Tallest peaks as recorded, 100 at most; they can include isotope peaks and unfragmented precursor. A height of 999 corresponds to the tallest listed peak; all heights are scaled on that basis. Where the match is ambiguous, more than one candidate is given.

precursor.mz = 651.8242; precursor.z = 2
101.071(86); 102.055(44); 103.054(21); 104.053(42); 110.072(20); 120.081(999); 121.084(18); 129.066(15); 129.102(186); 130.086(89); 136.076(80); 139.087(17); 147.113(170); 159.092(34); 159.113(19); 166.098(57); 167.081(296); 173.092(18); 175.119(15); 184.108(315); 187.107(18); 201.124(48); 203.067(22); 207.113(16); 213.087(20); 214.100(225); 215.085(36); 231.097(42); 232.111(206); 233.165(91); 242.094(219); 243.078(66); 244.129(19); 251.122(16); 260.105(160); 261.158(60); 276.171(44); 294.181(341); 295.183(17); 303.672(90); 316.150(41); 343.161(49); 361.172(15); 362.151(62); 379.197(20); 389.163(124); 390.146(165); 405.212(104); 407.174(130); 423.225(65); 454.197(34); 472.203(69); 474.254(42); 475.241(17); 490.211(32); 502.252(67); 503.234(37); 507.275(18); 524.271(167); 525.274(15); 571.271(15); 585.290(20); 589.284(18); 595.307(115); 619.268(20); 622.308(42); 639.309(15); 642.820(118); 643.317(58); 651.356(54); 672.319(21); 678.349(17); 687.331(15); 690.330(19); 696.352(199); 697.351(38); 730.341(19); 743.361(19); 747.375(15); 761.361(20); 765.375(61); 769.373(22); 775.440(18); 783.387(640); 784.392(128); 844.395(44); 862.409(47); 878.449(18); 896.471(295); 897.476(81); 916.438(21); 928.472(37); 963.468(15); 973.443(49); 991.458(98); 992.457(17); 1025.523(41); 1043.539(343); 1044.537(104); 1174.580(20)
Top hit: QMFLSTATEFK
Reliability: secure
Lower-ranked matches: none in contention
Modifications: none | Formula: C59H91N13O18S | Calculated mass: 1301.6326 Da | Precursor error: +1.0 ppm | Bond coverage: 10 of 10 | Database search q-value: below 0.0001 | Source protein: Magnesium transporter CorA family protein (IGS65_009190, A0AAX1K2B5) | Location: 3-13 | Taxon: Streptococcus mutans | Precursor neutral mass: 1301.634 Da
Fragment matches:
a1+ 101.07
imm. E 102.06
imm. M 104.05
imm. F 120.08
imm. F isotope 121.08
y1-H2O+ 129.10
y1-NH3+ 130.09
y1+ 147.11
internal TA 173.09
internal LS 201.12
internal TE-H2O 213.09
internal TE 231.10
a2+ 232.11
internal FL-CO 233.17
b2-H2O+ 242.09
b2-NH3+ 243.08
b2+ 260.11
internal FL 261.16
y2-H2O+ 276.17
y2+ 294.18
y2+ isotope 295.18
internal STAT 361.17
b3-H2O+ 389.16
b3-NH3+ 390.15
y3-H2O+ 405.21
b3+ 407.17
y3+ 423.23
b4-H2O+ 502.25
b4-NH3+ 503.23
y4+ 524.27
y4+ isotope 525.27
b5-H2O+ 589.28
y5+ 595.31
prec-H2O++ 642.82
prec-H2O++ isotope 643.32
y6-H2O+ 678.35
b6-H2O+ 690.33
y6+ 696.35
y6+ isotope 697.35
b7-H2O+ 761.36
y7-H2O+ 765.38
y7+ 783.39
y7+ isotope 784.39
b8-H2O+ 862.41
y8+ 896.47
y8+ isotope 897.48
b9-H2O+ 991.46
b9-H2O+ isotope 992.46
y9-H2O+ 1025.52
y9+ 1043.54
y9+ isotope 1044.54
y10+ 1174.58

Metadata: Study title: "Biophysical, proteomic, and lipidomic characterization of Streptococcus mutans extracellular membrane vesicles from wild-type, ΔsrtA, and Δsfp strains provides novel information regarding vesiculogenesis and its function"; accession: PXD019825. Organism(s): Streptococcus mutans serotype C. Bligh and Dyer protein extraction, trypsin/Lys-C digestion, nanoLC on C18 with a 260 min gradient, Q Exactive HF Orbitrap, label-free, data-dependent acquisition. The digesting enzyme was trypsin. Which instrument? Q Exactive HF.